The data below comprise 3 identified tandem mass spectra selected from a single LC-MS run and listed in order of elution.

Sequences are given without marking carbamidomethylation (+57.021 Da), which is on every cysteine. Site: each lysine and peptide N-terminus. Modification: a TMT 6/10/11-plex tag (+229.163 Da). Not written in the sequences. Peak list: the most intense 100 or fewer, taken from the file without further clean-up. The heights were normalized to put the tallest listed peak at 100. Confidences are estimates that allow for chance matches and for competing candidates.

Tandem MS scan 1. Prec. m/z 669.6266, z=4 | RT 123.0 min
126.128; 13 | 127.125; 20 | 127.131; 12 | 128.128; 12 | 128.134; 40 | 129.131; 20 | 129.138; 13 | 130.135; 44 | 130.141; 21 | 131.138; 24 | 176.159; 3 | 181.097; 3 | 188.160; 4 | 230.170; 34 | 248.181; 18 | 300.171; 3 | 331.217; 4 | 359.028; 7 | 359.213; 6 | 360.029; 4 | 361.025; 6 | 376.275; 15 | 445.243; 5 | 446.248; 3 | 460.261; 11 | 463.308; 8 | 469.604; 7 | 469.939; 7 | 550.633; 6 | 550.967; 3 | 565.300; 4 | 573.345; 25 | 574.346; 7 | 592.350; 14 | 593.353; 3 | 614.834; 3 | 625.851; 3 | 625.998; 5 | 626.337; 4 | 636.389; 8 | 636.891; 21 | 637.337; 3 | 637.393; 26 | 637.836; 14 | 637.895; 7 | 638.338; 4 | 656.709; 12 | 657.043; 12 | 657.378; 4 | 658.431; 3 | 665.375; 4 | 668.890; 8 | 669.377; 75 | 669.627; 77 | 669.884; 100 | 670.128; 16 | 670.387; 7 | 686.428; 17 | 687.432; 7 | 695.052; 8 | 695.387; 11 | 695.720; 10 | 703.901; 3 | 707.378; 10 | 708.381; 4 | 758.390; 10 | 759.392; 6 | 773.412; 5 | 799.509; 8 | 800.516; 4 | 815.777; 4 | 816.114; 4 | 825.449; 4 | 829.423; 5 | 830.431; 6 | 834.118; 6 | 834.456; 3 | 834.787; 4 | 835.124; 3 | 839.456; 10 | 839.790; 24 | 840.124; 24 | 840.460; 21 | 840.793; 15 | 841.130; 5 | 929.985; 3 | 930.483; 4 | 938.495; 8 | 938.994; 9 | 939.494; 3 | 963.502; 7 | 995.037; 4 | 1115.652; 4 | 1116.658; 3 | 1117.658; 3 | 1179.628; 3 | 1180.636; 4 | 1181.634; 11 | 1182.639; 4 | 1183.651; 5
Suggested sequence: TELILPEQDRKADDESK selected as M+1
Est. probability: 99%
Modifications: only the fixed ones
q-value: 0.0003
Species: Homo sapiens
Order not shown by the fragments: P6-E7, Q8-D9, K11-D13
Matched peaks:
* 126.128 = tag reporter
* 127.125 = tag reporter
* 127.131 = tag reporter
* 128.128 = tag reporter
* 128.134 = tag reporter
* 129.131 = tag reporter
* 129.138 = tag reporter
* 130.135 = tag reporter
* 130.141 = tag reporter
* 131.138 = tag reporter
* 230.170 = intact tag
* 331.217 = b(1)
* 376.275 = y(1)
* 460.261 = b(2)
* 463.308 = y(2)
* 469.604 = y(8)^3
* 469.939 = y(8)^3 13C
* 550.633 = y(10)^3
* 550.967 = y(10)^3 13C
* 573.345 = b(3)
* 574.346 = b(3) 13C
* 592.350 = y(3)
* 593.353 = y(3) 13C
* 625.851 = y(7)^2
* 625.998 = y(12)^3
* 626.337 = y(12)^3 13C
* 656.709 = b(13)^3
* 657.043 = b(13)^3 13C
* 657.378 = b(13)^3 13C2
* 658.431 = a(4)
* 669.377 = prec^4
* 669.627 = prec^4 13C
* 669.884 = prec^4 13C2
* 670.128 = prec^4 13C3
* 686.428 = b(4)
* 687.432 = b(4) 13C
* 695.052 = b(14)^3
* 695.387 = b(14)^3 13C
* 695.720 = b(14)^3 13C2
* 703.901 = y(8)^2
* 707.378 = y(4)
* 708.381 = y(4) 13C
* 799.509 = b(5)
* 800.516 = b(5) 13C
* 825.449 = y(10)^2
* 929.985 = y(12)-17^2
* 930.483 = y(12)-17^2 13C
* 938.495 = y(12)^2
* 938.994 = y(12)^2 13C
* 939.494 = y(12)^2 13C2
* 995.037 = y(13)^2

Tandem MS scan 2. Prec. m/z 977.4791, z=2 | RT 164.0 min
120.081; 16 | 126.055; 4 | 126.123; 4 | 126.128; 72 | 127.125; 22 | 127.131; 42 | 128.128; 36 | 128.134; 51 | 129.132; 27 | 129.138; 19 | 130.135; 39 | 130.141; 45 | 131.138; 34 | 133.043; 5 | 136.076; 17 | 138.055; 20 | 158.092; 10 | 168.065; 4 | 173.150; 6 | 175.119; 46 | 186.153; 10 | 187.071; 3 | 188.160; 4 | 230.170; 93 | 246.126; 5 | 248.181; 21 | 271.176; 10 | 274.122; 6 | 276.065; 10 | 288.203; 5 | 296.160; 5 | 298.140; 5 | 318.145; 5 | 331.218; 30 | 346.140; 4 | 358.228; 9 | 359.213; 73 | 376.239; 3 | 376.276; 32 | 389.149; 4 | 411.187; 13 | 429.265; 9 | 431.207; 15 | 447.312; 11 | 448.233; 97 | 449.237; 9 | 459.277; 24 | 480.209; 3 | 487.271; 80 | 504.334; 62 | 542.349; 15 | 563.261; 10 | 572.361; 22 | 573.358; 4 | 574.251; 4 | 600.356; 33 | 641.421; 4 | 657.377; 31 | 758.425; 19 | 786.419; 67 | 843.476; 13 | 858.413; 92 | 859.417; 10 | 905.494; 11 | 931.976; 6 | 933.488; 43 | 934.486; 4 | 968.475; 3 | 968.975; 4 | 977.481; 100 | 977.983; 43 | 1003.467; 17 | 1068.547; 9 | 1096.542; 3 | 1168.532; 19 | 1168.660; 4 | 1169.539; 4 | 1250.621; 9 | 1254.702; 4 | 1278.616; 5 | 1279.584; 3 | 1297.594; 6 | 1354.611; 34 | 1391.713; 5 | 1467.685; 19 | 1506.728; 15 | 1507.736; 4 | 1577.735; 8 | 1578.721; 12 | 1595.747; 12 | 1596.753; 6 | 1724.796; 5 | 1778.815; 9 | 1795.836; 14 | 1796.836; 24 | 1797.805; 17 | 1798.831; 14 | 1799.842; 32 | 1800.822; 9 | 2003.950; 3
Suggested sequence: EQLGEFYE[-18.0106]ALDCLR
Est. probability: 85%
Modifications: dehydration on E8
Precursor mass error: -3.5 ppm
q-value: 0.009
Species: Homo sapiens
Order not shown by the fragments: E8-A9
Matched peaks:
* 120.081 = imm F
* 126.123 = tag reporter
* 126.128 = tag reporter
* 127.125 = tag reporter
* 127.131 = tag reporter
* 128.128 = tag reporter
* 128.134 = tag reporter
* 129.132 = tag reporter
* 129.138 = tag reporter
* 130.135 = tag reporter
* 130.141 = tag reporter
* 131.138 = tag reporter
* 133.043 = imm C(cam)
* 136.076 = imm Y
* 158.092 = y(1)-17
* 175.119 = y(1)
* 187.071 = internal GE
* 230.170 = intact tag
* 246.126 = internal CL-28
* 271.176 = y(2)-17
* 274.122 = internal CL
* 276.065 = internal DC
* 288.203 = y(2)
* 296.160 = internal E[-18.0106]AL
* 331.218 = a(1)
* 346.140 = internal YE[-18.0106]A
* 359.213 = b(1)
* 389.149 = internal LDC
* 411.187 = internal E[-18.0106]ALD
* 431.207 = y(3)-17
* 448.233 = y(3)
* 449.237 = y(3) 13C
* 459.277 = a(2)
* 487.271 = b(2)
* 563.261 = y(4)
* 572.361 = a(3)
* 600.356 = b(3)
* 657.377 = b(4)
* 758.425 = a(5)
* 786.419 = b(5)
* 858.413 = y(7)
* 859.417 = y(7) 13C
* 905.494 = a(6)
* 933.488 = b(6)
* 934.486 = b(6) 13C
* 968.475 = prec-18^2
* 968.975 = prec-18^2 13C
* 977.481 = prec^2
* 977.983 = prec^2 13C
* 1003.467 = y(8)-18
* 1096.542 = b(7)
* 1168.532 = y(9)
* 1169.539 = y(9) 13C
* 1250.621 = a(9)
* 1278.616 = b(9)
* 1279.584 = y(10)-18
* 1297.594 = y(10)
* 1354.611 = y(11)
* 1391.713 = b(10)
* 1467.685 = y(12)
* 1506.728 = b(11)
* 1507.736 = b(11) 13C
* 1577.735 = y(13)-18
* 1578.721 = y(13)-17
* 1595.747 = y(13)
* 1596.753 = y(13) 13C

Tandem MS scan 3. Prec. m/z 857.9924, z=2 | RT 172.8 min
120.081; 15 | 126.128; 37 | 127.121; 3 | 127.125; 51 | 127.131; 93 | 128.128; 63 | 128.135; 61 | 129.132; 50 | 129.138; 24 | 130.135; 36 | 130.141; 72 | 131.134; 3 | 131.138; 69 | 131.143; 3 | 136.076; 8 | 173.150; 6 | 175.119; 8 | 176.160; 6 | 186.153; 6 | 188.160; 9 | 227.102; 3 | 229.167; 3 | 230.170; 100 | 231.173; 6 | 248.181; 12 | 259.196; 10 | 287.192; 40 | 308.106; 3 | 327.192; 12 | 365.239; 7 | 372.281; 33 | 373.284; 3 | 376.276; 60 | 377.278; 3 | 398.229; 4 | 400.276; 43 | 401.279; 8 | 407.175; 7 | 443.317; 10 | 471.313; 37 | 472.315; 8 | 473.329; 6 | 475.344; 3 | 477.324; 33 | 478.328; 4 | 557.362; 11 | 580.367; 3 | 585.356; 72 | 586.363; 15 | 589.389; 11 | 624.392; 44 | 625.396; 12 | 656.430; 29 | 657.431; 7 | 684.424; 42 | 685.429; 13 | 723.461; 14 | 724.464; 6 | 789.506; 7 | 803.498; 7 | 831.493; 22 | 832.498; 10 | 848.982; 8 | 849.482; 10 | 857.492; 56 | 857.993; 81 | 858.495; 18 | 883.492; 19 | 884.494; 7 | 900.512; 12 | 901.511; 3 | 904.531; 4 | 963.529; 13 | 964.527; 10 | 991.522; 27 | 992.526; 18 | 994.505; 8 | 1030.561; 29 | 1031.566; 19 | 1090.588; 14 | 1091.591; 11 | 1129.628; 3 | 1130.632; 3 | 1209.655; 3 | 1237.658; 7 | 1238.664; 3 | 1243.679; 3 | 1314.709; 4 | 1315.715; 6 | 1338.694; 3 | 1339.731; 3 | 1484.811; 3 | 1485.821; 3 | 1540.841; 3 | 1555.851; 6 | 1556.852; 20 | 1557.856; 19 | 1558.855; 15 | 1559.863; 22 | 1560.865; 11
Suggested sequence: GLANVFCVFTK selected as M+1
Est. probability: 99%
Modifications: only the fixed ones
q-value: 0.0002
Species: Homo sapiens
Order not shown by the fragments: none
Matched peaks:
* 120.081 = imm F
* 126.128 = tag reporter
* 127.121 = tag reporter
* 127.125 = tag reporter
* 127.131 = tag reporter
* 128.128 = tag reporter
* 128.135 = tag reporter
* 129.132 = tag reporter
* 129.138 = tag reporter
* 130.135 = tag reporter
* 130.141 = tag reporter
* 131.134 = tag reporter
* 131.138 = tag reporter
* 131.143 = tag reporter
* 230.170 = intact tag
* 231.173 = intact tag 13C
* 259.196 = a(1)
* 287.192 = b(1)
* 308.106 = internal FC
* 372.281 = a(2)
* 373.284 = a(2) 13C
* 376.276 = y(1)
* 377.278 = y(1) 13C
* 400.276 = b(2)
* 401.279 = b(2) 13C
* 407.175 = internal VFC
* 443.317 = a(3)
* 471.313 = b(3)
* 472.315 = b(3) 13C
* 477.324 = y(2)
* 478.328 = y(2) 13C
* 557.362 = a(4)
* 585.356 = b(4)
* 586.363 = b(4) 13C
* 624.392 = y(3)
* 625.396 = y(3) 13C
* 656.430 = a(5)
* 657.431 = a(5) 13C
* 684.424 = b(5)
* 685.429 = b(5) 13C
* 723.461 = y(4)
* 724.464 = y(4) 13C
* 803.498 = a(6)
* 831.493 = b(6)
* 832.498 = b(6) 13C
* 848.982 = prec-17^2
* 849.482 = prec-17^2 13C
* 857.492 = prec^2
* 857.993 = prec^2 13C
* 858.495 = prec^2 13C2
* 883.492 = y(5)
* 884.494 = y(5) 13C
* 963.529 = a(7)
* 964.527 = a(7) 13C
* 991.522 = b(7)
* 992.526 = b(7) 13C
* 1030.561 = y(6)
* 1031.566 = y(6) 13C
* 1090.588 = b(8)
* 1091.591 = b(8) 13C
* 1129.628 = y(7)
* 1130.632 = y(7) 13C
* 1237.658 = b(9)
* 1238.664 = b(9) 13C
* 1243.679 = y(8)
* 1314.709 = y(9)
* 1315.715 = y(9) 13C

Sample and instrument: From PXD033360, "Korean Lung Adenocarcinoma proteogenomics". Species: Homo sapiens. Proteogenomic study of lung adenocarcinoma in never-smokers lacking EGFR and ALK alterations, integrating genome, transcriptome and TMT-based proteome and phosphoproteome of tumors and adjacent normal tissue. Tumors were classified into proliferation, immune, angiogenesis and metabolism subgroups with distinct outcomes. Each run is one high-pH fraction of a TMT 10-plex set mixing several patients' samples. Experimental condition: material: lung tissue; clinical group: never-smoker lung adenocarcinoma without EGFR or ALK alteration; extract: tryptic peptides, high-pH reversed-phase fraction, global proteome; fraction: 9. Cleaved with trypsin. How were the spectra acquired? On Q Exactive, using HCD.